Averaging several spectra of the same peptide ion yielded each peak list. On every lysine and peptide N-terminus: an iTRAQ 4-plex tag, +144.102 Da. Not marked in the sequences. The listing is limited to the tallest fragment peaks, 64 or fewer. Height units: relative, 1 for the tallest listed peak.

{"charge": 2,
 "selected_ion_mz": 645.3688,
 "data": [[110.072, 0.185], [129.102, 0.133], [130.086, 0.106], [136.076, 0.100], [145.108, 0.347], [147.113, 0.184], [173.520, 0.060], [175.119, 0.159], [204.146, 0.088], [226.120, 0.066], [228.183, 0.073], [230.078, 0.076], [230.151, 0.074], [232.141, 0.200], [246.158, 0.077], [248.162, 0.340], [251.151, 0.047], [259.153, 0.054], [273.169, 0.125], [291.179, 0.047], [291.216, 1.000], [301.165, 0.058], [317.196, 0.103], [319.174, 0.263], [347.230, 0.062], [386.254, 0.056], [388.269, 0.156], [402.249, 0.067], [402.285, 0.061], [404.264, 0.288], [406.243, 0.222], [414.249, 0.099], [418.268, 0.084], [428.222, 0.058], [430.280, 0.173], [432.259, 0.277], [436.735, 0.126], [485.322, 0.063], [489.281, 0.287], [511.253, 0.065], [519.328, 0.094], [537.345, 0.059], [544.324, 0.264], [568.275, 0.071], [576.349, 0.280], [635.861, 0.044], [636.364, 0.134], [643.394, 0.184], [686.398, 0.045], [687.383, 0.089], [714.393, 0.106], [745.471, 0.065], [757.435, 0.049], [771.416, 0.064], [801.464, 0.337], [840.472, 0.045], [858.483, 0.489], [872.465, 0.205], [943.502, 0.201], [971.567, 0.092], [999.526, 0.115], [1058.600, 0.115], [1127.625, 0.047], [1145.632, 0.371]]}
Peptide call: SSLGPQGLDK, 0.99
Elemental formula: C50[13C]6H96N14[15N]2O18
Explained intensity: 55%
Order taken from the database: P5-Q6
Fragment assignments: whole tag (145.108), a1 (204.146), int(PQ) (226.120), b1 (232.141), a2 (291.179), y1 (291.216), b2-H2O (301.165), b2 (319.174), a3 (404.264), y2 (406.243), b3-H2O (414.249), b3 (432.259), b4 (489.281), int(PQGLD) (511.253), y3 (519.328), y4 (576.349), parent-H2O(2+) (636.364), y5-H2O (686.398), y5-NH3 (687.383), b6 (714.393), b7 (771.416), y6 (801.464), y7-H2O (840.472), y7 (858.483), y8 (971.567), b9 (999.526), y9 (1058.600)

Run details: Sampled organism(s): Plasmodium falciparum. Acquired with HCD fragmentation.